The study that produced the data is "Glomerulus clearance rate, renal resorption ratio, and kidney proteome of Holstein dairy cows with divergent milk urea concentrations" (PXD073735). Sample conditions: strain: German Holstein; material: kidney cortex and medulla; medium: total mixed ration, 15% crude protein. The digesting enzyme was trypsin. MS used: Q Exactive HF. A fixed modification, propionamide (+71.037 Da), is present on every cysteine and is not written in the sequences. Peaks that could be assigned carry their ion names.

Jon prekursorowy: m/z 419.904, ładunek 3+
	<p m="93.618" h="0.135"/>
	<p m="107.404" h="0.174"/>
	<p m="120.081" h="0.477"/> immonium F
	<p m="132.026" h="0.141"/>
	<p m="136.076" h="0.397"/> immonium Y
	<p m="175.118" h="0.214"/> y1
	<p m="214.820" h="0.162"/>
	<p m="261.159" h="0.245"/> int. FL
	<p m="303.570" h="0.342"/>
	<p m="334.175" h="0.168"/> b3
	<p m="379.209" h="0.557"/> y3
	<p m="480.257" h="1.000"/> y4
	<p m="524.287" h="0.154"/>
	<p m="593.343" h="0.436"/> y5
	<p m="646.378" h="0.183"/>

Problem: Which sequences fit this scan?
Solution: {"LGYFLALTGFR": "99%"}